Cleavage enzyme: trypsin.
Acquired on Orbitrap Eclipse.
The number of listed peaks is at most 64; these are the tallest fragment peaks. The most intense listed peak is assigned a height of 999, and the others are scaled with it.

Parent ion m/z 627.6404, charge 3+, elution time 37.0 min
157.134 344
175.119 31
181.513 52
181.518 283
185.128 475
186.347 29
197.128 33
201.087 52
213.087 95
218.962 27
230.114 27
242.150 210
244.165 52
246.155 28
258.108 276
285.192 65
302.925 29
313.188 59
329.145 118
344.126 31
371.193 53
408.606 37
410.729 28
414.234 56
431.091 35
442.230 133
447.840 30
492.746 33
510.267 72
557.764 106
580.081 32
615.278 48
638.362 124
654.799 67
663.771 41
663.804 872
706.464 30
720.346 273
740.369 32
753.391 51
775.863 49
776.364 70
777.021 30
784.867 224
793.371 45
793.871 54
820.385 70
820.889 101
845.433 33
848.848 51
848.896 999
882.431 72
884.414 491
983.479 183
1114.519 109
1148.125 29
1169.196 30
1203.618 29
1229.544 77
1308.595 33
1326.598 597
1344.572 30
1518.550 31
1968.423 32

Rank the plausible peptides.
IAGAELPDMTEDKTYAR 0.99

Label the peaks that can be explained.
a2 = 157.134, y1 = 175.119, b2 = 185.128, internal AE = 201.087, internal PD = 213.087, b3 = 242.150, y2 = 246.155, internal GAE = 258.108, a4 = 285.192, b4 = 313.188, internal AGAE = 329.145, internal PDM = 344.126, internal GAEL = 371.193, a5 = 414.234, b5 = 442.230, y4 = 510.267, y9^2 = 557.764, y10^2 = 615.278, y5 = 638.362, y11-H2O^2 = 654.799, y11^2 = 663.804, y12^2 = 720.346, y6 = 753.391, y13-H2O^2 = 775.863, y13-H2O^2 isotope = 776.364, y13^2 = 784.867, y14^2 = 820.385, y14^2 isotope = 820.889, y15^2 = 848.896, y7 = 882.431, y16^2 = 884.414, y8 = 983.479, y9 = 1114.519, y10 = 1229.544, y11-H2O = 1308.595, y11 = 1326.598